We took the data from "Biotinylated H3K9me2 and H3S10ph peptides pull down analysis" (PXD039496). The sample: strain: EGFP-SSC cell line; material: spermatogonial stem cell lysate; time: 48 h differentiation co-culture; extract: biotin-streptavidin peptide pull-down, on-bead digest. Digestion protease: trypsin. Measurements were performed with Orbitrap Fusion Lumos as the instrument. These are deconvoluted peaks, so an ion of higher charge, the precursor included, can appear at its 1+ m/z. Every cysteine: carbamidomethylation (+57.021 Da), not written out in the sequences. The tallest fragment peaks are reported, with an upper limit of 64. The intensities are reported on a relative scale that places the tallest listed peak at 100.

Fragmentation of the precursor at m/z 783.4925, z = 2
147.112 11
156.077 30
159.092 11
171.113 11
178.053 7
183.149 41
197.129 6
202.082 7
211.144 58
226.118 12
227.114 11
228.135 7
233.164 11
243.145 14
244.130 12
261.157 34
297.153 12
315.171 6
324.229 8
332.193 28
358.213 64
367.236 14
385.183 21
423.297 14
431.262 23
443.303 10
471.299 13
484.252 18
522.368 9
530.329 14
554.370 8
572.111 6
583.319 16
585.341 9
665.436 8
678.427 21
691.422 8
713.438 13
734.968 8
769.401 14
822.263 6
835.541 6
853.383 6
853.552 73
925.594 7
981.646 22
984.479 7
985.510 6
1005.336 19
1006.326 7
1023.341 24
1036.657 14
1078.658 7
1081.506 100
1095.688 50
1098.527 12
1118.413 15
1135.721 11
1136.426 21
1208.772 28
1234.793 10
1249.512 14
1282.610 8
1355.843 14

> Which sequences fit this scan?
PLFINKPLIVVANK (firm, 99%)

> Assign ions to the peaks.
y8 853.552
b3 358.213
b2 211.144
y10 1095.688
a2 183.149
y2 261.157
y11 1208.772
y3 332.193
y4 431.262
y9 981.646
y12++ 678.427
int. PLIV 423.297
y12 1355.843
y5 530.329
y2-H2O 243.145
b9 1036.657
b6 713.438
b4 471.299
y2-NH3 244.130
b10 1135.721
y1 147.112
int. VA 171.113
a4 443.303
b11 1234.793
b5 585.341
int. PLIVV 522.368
int. PLI 324.229
y13++ 734.968
y10-NH3 1078.658
int. IN 228.135
y3-NH3 315.171